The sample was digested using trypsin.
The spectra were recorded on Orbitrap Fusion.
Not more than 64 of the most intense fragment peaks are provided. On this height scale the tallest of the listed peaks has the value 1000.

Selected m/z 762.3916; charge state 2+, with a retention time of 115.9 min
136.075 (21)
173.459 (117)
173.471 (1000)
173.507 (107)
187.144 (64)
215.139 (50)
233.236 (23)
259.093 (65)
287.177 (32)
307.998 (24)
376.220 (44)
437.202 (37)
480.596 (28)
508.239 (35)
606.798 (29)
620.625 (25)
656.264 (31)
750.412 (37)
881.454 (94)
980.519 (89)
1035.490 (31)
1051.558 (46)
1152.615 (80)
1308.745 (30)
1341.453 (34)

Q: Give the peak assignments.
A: y7 at 881.454; y8 at 980.519; y10 at 1152.615; b2 at 259.093; y9 at 1051.558; y3 at 376.220; y6 at 750.412; b9 at 1035.490

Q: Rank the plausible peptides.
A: EELTAVMNFLTQK
Assignment confidence: 99%